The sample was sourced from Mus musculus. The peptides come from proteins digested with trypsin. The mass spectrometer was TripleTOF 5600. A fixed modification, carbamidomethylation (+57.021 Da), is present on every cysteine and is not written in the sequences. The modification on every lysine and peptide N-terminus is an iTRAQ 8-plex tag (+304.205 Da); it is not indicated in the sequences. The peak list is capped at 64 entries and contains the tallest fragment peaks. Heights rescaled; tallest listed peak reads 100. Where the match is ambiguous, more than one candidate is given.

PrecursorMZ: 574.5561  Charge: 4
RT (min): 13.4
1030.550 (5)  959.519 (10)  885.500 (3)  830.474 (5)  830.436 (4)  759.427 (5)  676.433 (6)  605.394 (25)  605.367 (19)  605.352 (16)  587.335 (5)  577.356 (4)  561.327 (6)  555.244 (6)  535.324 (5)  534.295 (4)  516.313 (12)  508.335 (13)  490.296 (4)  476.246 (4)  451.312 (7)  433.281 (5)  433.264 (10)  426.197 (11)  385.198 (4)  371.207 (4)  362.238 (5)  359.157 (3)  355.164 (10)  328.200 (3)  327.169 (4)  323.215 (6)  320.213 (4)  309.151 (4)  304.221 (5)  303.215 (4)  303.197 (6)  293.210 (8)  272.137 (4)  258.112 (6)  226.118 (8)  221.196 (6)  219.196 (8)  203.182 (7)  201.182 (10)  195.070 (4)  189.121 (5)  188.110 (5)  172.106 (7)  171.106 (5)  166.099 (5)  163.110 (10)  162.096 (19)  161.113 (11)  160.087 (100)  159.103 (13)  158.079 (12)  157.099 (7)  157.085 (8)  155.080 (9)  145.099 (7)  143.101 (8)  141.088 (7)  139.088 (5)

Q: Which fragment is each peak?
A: internal-APG = 226.12, y3++ = 303.20, internal-PGAEA = 426.20, b1 = 433.26, y1 = 451.31, y2 = 508.34, b2-H2O = 516.31, a3 = 577.36, b3-H2O = 587.34, b3 = 605.35, y3 = 605.39, y4 = 676.43, b5 = 759.43, b6 = 830.47, b7 = 959.52, b8 = 1030.55

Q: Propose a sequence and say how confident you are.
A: QTAPGAEAEGSTSQAPGK [near certain, 99%]

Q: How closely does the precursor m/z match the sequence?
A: By calculation the m/z is 574.5564, which means an error of -0.5 ppm.

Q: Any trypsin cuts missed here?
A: It has none.

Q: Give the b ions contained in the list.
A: b1, b3, b5, b6, b7 and b8.